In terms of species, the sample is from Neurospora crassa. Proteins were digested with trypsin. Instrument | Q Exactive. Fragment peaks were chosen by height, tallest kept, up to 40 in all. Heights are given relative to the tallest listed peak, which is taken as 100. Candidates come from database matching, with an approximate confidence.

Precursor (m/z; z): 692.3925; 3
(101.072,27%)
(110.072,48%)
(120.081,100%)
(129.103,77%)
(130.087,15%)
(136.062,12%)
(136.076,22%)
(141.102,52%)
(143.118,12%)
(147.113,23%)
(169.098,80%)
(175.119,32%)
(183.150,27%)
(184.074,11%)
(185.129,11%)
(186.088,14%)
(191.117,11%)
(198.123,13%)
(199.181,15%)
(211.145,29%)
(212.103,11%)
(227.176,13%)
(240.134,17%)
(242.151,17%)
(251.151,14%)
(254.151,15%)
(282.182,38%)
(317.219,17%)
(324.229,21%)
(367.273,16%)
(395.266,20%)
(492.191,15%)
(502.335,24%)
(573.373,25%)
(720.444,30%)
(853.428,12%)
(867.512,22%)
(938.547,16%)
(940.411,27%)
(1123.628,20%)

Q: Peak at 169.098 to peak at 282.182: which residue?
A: gap=113.084; residue=leucine or isoleucine (L/I); residue mass=113.084

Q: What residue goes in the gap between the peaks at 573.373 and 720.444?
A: Spacing 147.071 -> phenylalanine (F), residue mass 147.068.

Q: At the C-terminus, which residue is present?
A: It is lysine (K).

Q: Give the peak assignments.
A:
ion	m/z
y1+ +K	147.113
y3+ +GI	317.219
y5+ +GK	502.335
y6+ +A	573.373
y7+ +F	720.444
y8+ +F	867.512
y9+ +A	938.547
y12+ +GGA	1123.628
b2+ +AP	169.098
b3+ +I	282.182
b4+ +I	395.266
y1-H2O+	129.103
y1-NH3+	130.087
a2+	141.102
a4+	367.273
int PI-CO	183.150
int QG	186.088
int II-CO	199.181
int PI	211.145
int II	227.176
int LQ	242.151
int PII	324.229
Imm-Q	101.072
Imm-F	120.081

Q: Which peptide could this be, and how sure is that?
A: APIILQTSQGGAAFFAGKGIK (0.99)

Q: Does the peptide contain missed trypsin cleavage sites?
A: The sequence shows 1: after K18.

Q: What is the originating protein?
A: Fructose-bisphosphate aldolase (fba, P53444), residues 56 to 76.

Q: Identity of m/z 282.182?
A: m/z 282.182, ion b3+, the first 3 residues (API), charge 1+.